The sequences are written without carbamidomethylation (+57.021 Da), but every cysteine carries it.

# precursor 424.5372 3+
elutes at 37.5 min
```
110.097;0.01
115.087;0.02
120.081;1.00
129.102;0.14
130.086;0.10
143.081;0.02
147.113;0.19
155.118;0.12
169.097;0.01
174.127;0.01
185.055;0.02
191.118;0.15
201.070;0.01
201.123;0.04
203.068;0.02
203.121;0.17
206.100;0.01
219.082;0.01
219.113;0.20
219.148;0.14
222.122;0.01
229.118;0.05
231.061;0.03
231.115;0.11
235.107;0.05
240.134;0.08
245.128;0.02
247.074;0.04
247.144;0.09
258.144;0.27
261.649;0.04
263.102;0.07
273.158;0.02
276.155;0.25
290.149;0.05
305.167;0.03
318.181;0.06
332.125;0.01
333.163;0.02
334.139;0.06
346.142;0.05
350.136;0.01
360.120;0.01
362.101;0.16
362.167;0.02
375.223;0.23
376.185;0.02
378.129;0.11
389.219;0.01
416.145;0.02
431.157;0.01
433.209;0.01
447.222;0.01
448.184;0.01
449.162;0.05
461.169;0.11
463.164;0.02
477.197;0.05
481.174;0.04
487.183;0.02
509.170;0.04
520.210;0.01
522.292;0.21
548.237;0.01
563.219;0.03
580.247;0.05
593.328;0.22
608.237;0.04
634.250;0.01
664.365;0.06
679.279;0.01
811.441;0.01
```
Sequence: VMDDFAAFVEK (99%)
Molecular formula: C58H86N12O18S
Calculated monoisotopic mass: 1270.5904 Da
Share of listed intensity explained: 86%
Backbone bonds with an ion: 9 of 10
Taxon: Homo sapiens
Precursor neutral mass: 1270.590 Da
Assigned peaks: 115.087 [internal AA-CO], 120.081 [immonium F], 129.102 [y1-H2O+], 130.086 [y1-NH3+], 143.081 [internal AA], 147.113 [y1+], 191.118 [internal FA-CO], 201.123 [internal VE-CO], 203.068 [internal DD-CO], 203.121 [a2+], 219.113 [internal FA], 219.148 [internal FV-CO], 229.118 [internal VE], 231.061 [internal DD], 231.115 [b2+], 235.107 [internal DF-CO], 247.074 [internal MD], 247.144 [internal FV], 258.144 [y2-H2O+], 261.649 [y4++], 263.102 [internal DF], 276.155 [y2+], 290.149 [internal FAA], 318.181 [internal AFV], 334.139 [internal DFA], 346.142 [b3+], 362.101 [internal MDD], 375.223 [y3+], 376.185 [internal FVE], 378.129 [internal DDF], 389.219 [internal AAFV], 447.222 [internal AFVE], 449.162 [internal DDFA], 461.169 [b4+], 509.170 [internal MDDF], 522.292 [y4+], 593.328 [y5+], 608.237 [b5+], 664.365 [y6+], 679.279 [b6+], 811.441 [y7+]

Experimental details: The sample comes from Homo sapiens. The sample: material: urine; clinical group: healthy; extract: protein fraction (ultrafiltration retentate, digested); fraction: fraction 3-5; method: LC-MS/MS, Q Exactive. Method used for fragmentation: HCD.